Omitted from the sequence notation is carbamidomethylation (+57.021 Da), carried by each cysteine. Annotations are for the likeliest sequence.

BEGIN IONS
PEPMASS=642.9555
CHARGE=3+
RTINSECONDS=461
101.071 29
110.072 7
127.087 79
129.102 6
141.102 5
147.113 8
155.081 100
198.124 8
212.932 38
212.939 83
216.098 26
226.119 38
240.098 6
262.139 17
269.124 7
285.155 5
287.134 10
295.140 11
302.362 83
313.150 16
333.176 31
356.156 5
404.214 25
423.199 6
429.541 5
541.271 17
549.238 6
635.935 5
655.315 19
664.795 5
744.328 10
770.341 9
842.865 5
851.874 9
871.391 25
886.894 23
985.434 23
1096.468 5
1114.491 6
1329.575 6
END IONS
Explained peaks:
y1 +K 147.113
y2 +D 262.139
y3 +A 333.176
y4 +A 404.214
y5 +H 541.271
y6 +N 655.315
y7 +D 770.341
y8 +T 871.391
y9 +N 985.434
y12^2 +SQQ 664.795
y17^2 886.894
b2 +GP 155.081
b3 +A 226.119
b4 +S 313.150
y1-18 129.102
y10-17 1096.468
y16-17^2 842.865
b4-18 295.140
b5-18 423.199
a2 127.087
a3 198.124
a4 285.155
internal SQ 216.098
internal ASQ-18 269.124
internal ASQ 287.134
imm Q 101.071
imm H 110.072
Peptide: GPASQASSQQNTDNHAADK
Conf.: 0.99
Modifications: none
Formula: C75H119N27O33
Calculated monoisotopic mass: 1925.8464 Da
Explained intensity: 68%
Precursor neutral mass: 1925.845 Da

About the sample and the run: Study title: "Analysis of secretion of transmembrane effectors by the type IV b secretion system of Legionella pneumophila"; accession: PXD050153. Material from Legionella pneumophila was analysed. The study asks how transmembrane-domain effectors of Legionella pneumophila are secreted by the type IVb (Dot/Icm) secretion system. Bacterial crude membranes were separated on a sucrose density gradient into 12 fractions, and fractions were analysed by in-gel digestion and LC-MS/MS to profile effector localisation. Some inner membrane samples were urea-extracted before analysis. The peptides result from digestion with trypsin. Which instrument and fragmentation? Q Exactive and HCD.